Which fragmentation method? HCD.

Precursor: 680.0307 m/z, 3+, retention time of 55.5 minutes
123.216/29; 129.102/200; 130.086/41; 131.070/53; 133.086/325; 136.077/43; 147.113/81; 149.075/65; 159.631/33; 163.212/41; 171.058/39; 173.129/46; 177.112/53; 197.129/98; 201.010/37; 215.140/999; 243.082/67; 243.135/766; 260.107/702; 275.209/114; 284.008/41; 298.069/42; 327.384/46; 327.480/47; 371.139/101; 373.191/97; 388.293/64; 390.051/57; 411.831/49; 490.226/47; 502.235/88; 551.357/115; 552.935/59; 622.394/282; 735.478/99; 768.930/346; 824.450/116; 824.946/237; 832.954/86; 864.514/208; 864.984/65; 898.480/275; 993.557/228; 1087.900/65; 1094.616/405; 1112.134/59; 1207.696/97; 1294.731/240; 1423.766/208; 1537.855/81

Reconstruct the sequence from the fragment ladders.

The 3+ precursor at m/z 680.0307 corresponds to a neutral mass of 2037.070 Da.

The y ladder begins at 19.018 (water plus a proton) and is read from the C-terminus:
y1 147.113: +128.095 = K
y2 275.209: +128.096 = K
y3 388.293: +113.084 = L/I
y4 551.357: +163.064 = Y
y5 622.394: +71.037 = A
y6 735.478: +113.084 = L/I
y7 864.514: +129.036 = E
y8 993.557: +129.043 = E
y9 1094.616: +101.059 = T
y10 1207.696: +113.080 = L/I
y11 1294.731: +87.035 = S
y12 1423.766: +129.035 = E
From the final y ion to the full peptide (MH+): 614.31 = an unread stretch

b series, read from the N-terminus, starting from a proton (1.007):
b2 243.135: +242.128 = perhaps E + L/I, or K + N (order unknown)
b4 502.235: +259.100 = perhaps C(+57.02) + V, or M + Q (order unknown)

The complement of y 1423.766 lies 113.08 from b 502.235: L/I

So far the sequence reads <242.128><259.100>LESLTEELAYLKK, with masses in place of the unread parts. Any L could be I.

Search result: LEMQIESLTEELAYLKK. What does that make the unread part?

242.128: LE, 242.127 by calculation
259.100: MQ, 259.099 by calculation
Peptide mass: 2037.070 Da (calculated).

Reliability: 99%
Identified fragments: y1+ at 147.113; y2+ at 275.209; y3+ at 388.293; y4+ at 551.357; y5+ at 622.394; y6+ at 735.478; y7+ at 864.514; y8+ at 993.557; y9+ at 1094.616; y10+ at 1207.696; y11+ at 1294.731; y12+ at 1423.766; y13++ at 768.930; y14++ at 832.954; y15++ at 898.480; b2+ at 243.135; b4+ at 502.235; y1-H2O+ at 129.102; y1-NH3+ at 130.086; y14-NH3++ at 824.450; a2+ at 215.140; MQ internal at 260.107; MQI internal at 373.191; imm. Y at 136.077